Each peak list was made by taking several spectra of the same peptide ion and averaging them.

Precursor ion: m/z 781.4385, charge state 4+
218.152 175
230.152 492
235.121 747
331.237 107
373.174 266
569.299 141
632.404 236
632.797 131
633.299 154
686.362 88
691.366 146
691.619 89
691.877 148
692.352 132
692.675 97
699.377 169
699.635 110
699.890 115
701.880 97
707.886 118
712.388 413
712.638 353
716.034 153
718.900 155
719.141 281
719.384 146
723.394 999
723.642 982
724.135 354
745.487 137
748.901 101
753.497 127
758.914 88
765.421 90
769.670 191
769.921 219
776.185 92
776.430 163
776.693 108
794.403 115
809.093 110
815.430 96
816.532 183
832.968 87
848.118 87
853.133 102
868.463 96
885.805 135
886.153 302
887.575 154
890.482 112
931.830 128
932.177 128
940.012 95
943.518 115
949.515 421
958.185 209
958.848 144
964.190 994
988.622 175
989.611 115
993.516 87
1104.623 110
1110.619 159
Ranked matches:
#1 TKPHVNVGTIGH(ac)VDHGKTTLTAAITTVLAK: 0.90
Calculated mass: 3121.7248 Da
Assignments:
218.152 175 y2
230.152 492 b2
235.121 747 none
331.237 107 y3
373.174 266 none
569.299 141 none
632.404 236 y6
632.797 131 none
633.299 154 none
686.362 88 none
691.366 146 none
691.619 89 none
691.877 148 none
692.352 132 none
692.675 97 none
699.377 169 none
699.635 110 none
699.890 115 y27^4
701.880 97 none
707.886 118 none
712.388 413 b20^3
712.638 353 none
716.034 153 none
718.900 155 none
719.141 281 none
719.384 146 none
723.394 999 none
723.642 982 none
724.135 354 none
745.487 137 y7
748.901 101 none
753.497 127 none
758.914 88 none
765.421 90 none
769.670 191 none
769.921 219 none
776.185 92 none
776.430 163 none
776.693 108 none
794.403 115 none
809.093 110 none
815.430 96 none
816.532 183 y8
832.968 87 none
848.118 87 none
853.133 102 none
868.463 96 none
885.805 135 none
886.153 302 none
887.575 154 none
890.482 112 none
931.830 128 none
932.177 128 none
940.012 95 none
943.518 115 none
949.515 421 none
958.185 209 none
958.848 144 none
964.190 994 none
988.622 175 y10
989.611 115 y10 13C
993.516 87 none
1104.623 110 b11
1110.619 159 none

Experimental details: Sample origin: Escherichia coli. Peptides were fragmented with HCD.